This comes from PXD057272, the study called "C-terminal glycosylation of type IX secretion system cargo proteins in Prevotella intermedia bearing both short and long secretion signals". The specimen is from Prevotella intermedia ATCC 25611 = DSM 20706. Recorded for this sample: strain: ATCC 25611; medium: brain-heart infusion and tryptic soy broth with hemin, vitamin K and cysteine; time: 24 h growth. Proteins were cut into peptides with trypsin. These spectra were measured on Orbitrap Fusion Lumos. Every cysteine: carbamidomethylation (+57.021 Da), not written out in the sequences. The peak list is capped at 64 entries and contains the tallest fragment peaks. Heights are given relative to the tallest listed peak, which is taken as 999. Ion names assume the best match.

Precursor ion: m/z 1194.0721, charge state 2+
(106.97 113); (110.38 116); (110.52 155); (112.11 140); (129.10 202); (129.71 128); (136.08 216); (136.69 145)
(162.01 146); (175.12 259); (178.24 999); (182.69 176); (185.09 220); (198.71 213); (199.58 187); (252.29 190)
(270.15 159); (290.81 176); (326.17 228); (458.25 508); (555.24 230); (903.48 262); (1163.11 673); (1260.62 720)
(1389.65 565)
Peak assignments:
175.12: y1 +R
458.25: y3 +PW
903.48: y7
1260.62: y11
1389.65: y12 +E
326.17: b3 +DPI
555.24: b5 +ND
185.09: a2
Plausible peptides:
1. DPINDQTTLEGANDFGQLPWR (prob. 90%)
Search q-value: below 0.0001; Observed mass: 2386.130 Da; Order not shown by the fragments: D1-I3, N4-D5, Q6-L9, G11-D14, F15-L18, P19-W20